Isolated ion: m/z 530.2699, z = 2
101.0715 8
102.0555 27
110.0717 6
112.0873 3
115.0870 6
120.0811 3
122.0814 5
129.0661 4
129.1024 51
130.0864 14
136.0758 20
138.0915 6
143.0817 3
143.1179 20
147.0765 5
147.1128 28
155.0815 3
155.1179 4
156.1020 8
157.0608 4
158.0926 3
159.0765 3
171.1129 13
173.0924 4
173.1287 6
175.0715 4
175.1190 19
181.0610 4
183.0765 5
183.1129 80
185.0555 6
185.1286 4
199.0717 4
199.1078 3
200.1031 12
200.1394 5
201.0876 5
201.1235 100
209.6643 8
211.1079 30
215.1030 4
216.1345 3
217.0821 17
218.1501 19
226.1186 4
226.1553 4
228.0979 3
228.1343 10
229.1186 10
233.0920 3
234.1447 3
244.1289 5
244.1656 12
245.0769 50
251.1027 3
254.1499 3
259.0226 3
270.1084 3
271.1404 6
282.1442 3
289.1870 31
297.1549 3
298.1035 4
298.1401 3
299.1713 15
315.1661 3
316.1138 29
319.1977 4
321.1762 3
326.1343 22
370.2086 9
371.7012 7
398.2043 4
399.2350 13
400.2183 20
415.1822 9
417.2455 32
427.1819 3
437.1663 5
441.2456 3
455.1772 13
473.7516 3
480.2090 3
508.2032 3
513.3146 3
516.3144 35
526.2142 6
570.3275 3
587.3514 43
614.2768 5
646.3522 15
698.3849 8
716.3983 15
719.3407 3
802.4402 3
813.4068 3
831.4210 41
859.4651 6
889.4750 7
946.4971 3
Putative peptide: EVDEAVQAAK [very strong, 99%]
Molecular formula: C44H74N12O18 | Calculated monoisotopic mass: 1058.5244 Da | Intensity explained: 69% | Cleavages seen: 8 of 9 | Measured neutral mass: 1058.525 Da | Order taken from the database: E1-V2
Interpreted peaks: Q immonium 101.0715; a1 102.0555; int. AA-28 115.0870; y1-18 129.1024; y1-17 130.0864; int. AA 143.0817; int. AV-28 143.1179; y1 147.1128; int. AV 171.1129; int. EA-28 173.0924; int. EA-18 183.0765; int. QA 200.1031; y2-18 200.1394; int. EA 201.0876; a2 201.1235; b2-18 211.1079; int. VD 215.1030; int. DE-28 217.0821; y2 218.1501; int. VQ 228.1343; b2 229.1186; int. DE 245.0769; int. QAA 271.1404; y3 289.1870; int. DEA-18 298.1035; int. AVQ 299.1713; int. DEA 316.1138; b3-18 326.1343; int. AVQA 370.2086; y4-18 399.2350; y4-17 400.2183; int. VDEA 415.1822; y4 417.2455; b4-18 455.1772; y5 516.3144; b5-18 526.2142; y6-17 570.3275; y6 587.3514; y7-18 698.3849; y7 716.3983; y8-18 813.4068; y8 831.4210

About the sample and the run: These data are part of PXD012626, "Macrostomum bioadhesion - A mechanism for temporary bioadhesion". The sample material stems from Macrostomum lignano. The sample: strain: DV1. Digest: trypsin. Run on Q Exactive, fragmented with HCD.